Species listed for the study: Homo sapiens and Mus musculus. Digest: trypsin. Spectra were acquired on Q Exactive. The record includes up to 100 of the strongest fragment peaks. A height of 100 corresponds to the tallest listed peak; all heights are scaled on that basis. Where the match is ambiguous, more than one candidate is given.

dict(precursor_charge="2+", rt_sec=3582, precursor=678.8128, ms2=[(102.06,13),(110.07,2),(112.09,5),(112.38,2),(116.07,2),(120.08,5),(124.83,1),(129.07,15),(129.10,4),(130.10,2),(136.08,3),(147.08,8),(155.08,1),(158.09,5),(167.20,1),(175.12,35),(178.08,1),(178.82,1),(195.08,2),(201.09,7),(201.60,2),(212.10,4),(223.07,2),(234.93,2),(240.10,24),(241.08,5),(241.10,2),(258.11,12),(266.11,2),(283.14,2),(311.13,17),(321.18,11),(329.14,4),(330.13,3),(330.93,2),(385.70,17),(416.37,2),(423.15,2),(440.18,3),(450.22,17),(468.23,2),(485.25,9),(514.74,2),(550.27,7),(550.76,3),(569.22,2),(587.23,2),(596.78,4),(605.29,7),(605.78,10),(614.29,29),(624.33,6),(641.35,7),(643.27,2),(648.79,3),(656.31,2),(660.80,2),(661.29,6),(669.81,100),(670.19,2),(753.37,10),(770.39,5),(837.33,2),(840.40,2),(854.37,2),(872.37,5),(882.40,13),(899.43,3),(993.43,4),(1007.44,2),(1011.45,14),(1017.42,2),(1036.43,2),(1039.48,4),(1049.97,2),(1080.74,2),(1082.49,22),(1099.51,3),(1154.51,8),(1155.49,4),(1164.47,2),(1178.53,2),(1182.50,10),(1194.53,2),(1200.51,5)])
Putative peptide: EQAEEERYFR, almost certain, 99%
Precursor mass error: +0.3 ppm
Matched intensity: 77%
Bond coverage: 8 of 9
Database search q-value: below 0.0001
Protein match: ATPase inhibitor, mitochondrial (ATP5IF1, Q9UII2)
Residues: 51-60
Protein's organism: Homo sapiens
Stretches of unproven order: Y8-F9
Peaks accounted for: 102.06 a1, 112.09 imm(R-NH3), 120.08 imm(F), 136.08 imm(Y), 158.09 y1-NH3, 175.12 y1, 201.09 internal-AE, 240.10 b2-H2O, 241.08 b2-NH3, 258.11 b2, 311.13 b3-H2O, 329.14 b3, 330.13 internal-AEE, 385.70 y5²⁺, 440.18 b4-H2O, 450.22 y6²⁺, 485.25 y3, 514.74 y7²⁺, 550.27 y8²⁺, 569.22 b5-H2O, 587.23 b5, 605.29 y9-H2O²⁺, 605.78 y9-NH3²⁺, 614.29 y9²⁺, 624.33 y4-NH3, 641.35 y4, 669.81 precursor-H2O²⁺, 753.37 y5-NH3, 770.39 y5, 854.37 b7-H2O, 872.37 b7, 882.40 y6-NH3, 899.43 y6, 1011.45 y7-NH3, 1017.42 b8-H2O, 1082.49 y8-NH3, 1099.51 y8, 1154.51 a9, 1182.50 b9